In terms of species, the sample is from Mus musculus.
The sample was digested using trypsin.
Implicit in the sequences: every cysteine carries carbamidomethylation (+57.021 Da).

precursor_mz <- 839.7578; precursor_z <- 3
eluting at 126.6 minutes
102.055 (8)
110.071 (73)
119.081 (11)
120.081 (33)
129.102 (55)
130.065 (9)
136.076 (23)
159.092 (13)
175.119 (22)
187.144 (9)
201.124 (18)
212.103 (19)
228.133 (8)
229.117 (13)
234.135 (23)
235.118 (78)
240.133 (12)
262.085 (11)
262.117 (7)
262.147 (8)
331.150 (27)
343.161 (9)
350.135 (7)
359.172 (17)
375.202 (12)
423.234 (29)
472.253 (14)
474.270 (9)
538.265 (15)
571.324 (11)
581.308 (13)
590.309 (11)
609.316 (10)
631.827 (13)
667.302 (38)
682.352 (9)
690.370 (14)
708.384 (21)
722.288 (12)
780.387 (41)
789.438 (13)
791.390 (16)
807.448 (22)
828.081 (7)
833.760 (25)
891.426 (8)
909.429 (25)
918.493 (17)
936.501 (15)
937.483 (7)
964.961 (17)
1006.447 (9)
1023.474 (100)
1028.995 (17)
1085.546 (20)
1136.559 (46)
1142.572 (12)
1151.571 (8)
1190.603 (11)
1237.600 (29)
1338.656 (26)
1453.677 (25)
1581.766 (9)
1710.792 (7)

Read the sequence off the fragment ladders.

Precursor m/z = 839.7578, charge = 3+, neutral mass = 2516.252 Da.

y series read C-terminus first; origin at water plus a proton (19.018):
y1 175.119: +156.101 = R
y3 423.234: +248.115 = maybe F + T; order not shown
y4 538.265: +115.031 = D
y5 667.302: +129.037 = E
y6 780.387: +113.085 = L/I
y7 909.429: +129.042 = E
y8 1023.474: +114.045 = N
y9 1136.559: +113.085 = L/I
y10 1237.600: +101.041 = T
y11 1338.656: +101.056 = T
y12 1453.677: +115.021 = D
y13 1581.766: +128.089 = K
y14 1710.792: +129.026 = E
Subtract the last y ion from the whole peptide (MH+): 806.47 = unidentified residues

We read the b series from the N-terminus, starting from a proton (1.007):
b2 235.118: +234.111 = maybe A + Y, or F + S, or H + P; order not shown
b(n) 609.316: +374.198 = unidentified residues
b(n) 708.384: +99.068 = V
b(n) 807.448: +99.064 = V
b(n) 936.501: +129.053 = E

Together the steps give {234.111}{374.198}VVEKDTTLNELED{248.115}R, with each open stretch written as its mass. I and L are not distinguished.

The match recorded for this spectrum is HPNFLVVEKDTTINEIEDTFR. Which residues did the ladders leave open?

Gap 234.111 -> HP (234.112)
Gap 374.198 -> NFL (374.195)
Gap 248.115 -> TF (248.116)
The peptide's calculated mass is 2516.255 Da.

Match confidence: firm, 99%
Annotation: 102.055 = immonium E, 110.071 = immonium H, 120.081 = immonium F, 175.119 = y1, 201.124 = int. VE-28, 212.103 = int. PN, 228.133 = int. IN, 229.117 = int. VE, 235.118 = b2, 262.117 = int. NF, 331.150 = b3-18, 359.172 = int. PNF, 375.202 = int. NFL, 423.234 = y3, 472.253 = int. PNFL, 474.270 = int. NFLV, 538.265 = y4, 571.324 = int. PNFLV, 581.308 = b10-18(2+), 590.309 = b10(2+), 609.316 = b5, 631.827 = b11-18(2+), 667.302 = y5, 682.352 = b12-18(2+), 690.370 = b6-18, 708.384 = b6, 780.387 = y6, 789.438 = b7-18, 791.390 = y13(2+), 807.448 = b7, 833.760 = precursor-18(3+), 891.426 = y7-18, 909.429 = y7, 918.493 = b8-18, 936.501 = b8, 1006.447 = y8-17, 1023.474 = y8, 1136.559 = y9, 1190.603 = y20(2+), 1237.600 = y10, 1338.656 = y11, 1453.677 = y12, 1581.766 = y13, 1710.792 = y14